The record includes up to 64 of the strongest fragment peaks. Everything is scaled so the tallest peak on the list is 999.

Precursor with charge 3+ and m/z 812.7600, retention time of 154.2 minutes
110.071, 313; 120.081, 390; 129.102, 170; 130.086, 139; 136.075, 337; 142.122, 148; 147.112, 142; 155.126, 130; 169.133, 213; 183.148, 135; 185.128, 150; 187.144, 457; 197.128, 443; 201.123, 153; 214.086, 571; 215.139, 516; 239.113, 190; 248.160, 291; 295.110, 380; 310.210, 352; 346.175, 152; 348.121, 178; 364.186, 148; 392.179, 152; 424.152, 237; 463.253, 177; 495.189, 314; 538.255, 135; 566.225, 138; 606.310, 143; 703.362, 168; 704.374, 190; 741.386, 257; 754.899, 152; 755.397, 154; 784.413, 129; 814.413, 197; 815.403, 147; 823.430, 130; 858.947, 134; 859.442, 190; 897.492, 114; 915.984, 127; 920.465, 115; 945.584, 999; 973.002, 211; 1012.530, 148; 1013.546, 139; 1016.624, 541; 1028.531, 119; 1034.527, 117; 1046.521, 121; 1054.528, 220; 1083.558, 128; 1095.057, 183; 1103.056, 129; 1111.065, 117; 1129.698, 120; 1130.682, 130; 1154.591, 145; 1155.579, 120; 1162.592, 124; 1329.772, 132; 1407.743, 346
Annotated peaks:
| m/z | ion |
|---|---|
| 110.071 | H immonium |
| 136.075 | Y immonium |
| 187.144 | a2 |
| 197.128 | b2-H2O |
| 201.123 | y2-NH3 |
| 215.139 | b2 |
| 310.210 | b3-H2O |
| 392.179 | int. LYD |
| 606.310 | b5 |
| 703.362 | b14-H2O^2 |
| 741.386 | y21^3 |
| 755.397 | y15^2 |
| 815.403 | y16-NH3^2 |
| 859.442 | y17^2 |
| 915.984 | y18^2 |
| 1028.531 | b9 |
| 1046.521 | y20-NH3^2 |
| 1103.056 | y21-NH3^2 |
| 1155.579 | y11 |
Putative peptide: LTLYDIAHTPGVAADLSHIETKA (confidence 0.90)
Mods: none; Chemical formula: C109H174N28O35; Error: -4.7 ppm; Backbone bonds with an ion: 6 of 22; Taxon: Homo sapiens; Neutral mass: 2435.258 Da

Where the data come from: Source organism: Homo sapiens. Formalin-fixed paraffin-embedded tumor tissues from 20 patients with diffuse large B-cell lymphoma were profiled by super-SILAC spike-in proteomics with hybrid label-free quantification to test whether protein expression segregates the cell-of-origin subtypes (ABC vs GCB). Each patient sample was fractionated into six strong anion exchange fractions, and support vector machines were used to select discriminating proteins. Experimental condition: material: formalin-fixed paraffin-embedded tumor tissue; clinical group: diffuse large B-cell lymphoma; mixed: patient tumor and super-SILAC cell line standard; extract: tryptic peptides, strong anion exchange fractionation. MS/MS fragmentation: HCD.